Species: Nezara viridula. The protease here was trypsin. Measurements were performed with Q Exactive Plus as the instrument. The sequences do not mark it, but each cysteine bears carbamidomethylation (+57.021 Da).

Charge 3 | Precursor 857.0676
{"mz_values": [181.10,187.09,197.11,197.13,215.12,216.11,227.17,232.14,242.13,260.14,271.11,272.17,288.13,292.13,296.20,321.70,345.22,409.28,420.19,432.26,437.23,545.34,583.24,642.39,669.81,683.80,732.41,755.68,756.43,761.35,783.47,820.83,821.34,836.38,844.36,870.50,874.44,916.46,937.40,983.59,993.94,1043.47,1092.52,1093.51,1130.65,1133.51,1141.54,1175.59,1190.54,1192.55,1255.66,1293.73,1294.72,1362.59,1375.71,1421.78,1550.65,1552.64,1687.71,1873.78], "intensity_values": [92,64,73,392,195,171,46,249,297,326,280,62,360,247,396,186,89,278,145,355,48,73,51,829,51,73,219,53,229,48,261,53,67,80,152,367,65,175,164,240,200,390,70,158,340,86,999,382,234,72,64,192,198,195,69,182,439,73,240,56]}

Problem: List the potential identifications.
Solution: WTPVVLWHGMGDNCCNPLSLGR [secure, 99%]

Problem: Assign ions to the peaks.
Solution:
232.14,y(2)+
345.22,y(3)+
432.26,y(4)+
545.34,y(5)+
642.39,y(6)+
321.70,y(6)++
756.43,y(7)+
916.46,y(8)+
1190.54,y(10)+
1362.59,y(12)+
1550.65,y(14)+
1687.71,y(15)+
844.36,y(15)++
1873.78,y(16)+
937.40,y(16)++
993.94,y(17)++
1043.47,y(18)++
1141.54,y(20)++
288.13,b(2)+
215.12,y(2)-NH3+
260.14,a(2)+
197.13,int(PV)
296.20,int(PVV)
409.28,int(PVVL)
437.23,int(LWH)
732.41,int(PVVLWH)

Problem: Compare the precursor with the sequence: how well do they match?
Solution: From the calculated m/z, 857.0681, an error of -0.6 ppm follows.

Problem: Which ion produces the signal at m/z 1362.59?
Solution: mz=1362.59; ion=y(12)+; description=the last 12 residues (GDNCCNPLSLGR), charge 1+

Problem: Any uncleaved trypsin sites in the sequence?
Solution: No.